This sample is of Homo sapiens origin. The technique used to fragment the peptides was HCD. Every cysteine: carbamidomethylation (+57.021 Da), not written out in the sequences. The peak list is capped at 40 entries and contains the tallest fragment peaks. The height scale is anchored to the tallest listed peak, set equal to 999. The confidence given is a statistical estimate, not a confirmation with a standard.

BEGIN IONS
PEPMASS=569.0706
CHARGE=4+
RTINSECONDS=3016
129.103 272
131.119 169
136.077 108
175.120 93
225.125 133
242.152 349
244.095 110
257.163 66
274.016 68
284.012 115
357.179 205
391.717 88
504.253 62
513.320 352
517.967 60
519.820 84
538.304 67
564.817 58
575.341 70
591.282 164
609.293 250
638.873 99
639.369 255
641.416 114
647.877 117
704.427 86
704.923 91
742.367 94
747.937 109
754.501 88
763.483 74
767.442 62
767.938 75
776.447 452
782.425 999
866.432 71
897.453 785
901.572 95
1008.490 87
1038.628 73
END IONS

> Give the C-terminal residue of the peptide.
R = arginine.

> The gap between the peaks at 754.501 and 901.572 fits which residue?
It works out to 147.071, which fits phenylalanine (F) (residue mass 147.068).

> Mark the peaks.
175.120: y1 +R | 513.320: y4 +PLQ | 257.163: y4(2+) | 641.416: y5 +K | 754.501: y6 +L | 901.572: y7 +F | 1038.628: y8 +H | 519.820: y8(2+) | 647.877: y10(2+) +QQ | 704.427: y11(2+) +I | 747.937: y12(2+) +S | 776.447: y13(2+) +G | 517.967: y13(3+) | 609.293: b5 | 866.432: b8 +LGS | 575.341: y9-NH3(2+) | 639.369: y10-NH3(2+) | 767.442: y13-H2O(2+) | 767.938: y13-NH3(2+) | 591.282: b5-H2O | 564.817: parent-NH3(4+) | 242.152: int(IQ) | 136.077: immonium Y | 704.923: y11(2+) iso1

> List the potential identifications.
KYTDTLGSIQQHFLKPLQR, probability 0.99

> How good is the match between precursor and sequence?
Error in ppm: +9.0 (calculated m/z 569.0655).

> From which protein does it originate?
Proto-oncogene vav (VAV1, P15498), residues 208 to 226.

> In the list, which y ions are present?
y1, y4, y5, y6, y7, y8, y10, y11, y12 and y13.

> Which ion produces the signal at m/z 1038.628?
m/z 1038.628 is due to y8, that is, the last 8 residues (HFLKPLQR), charge 1+.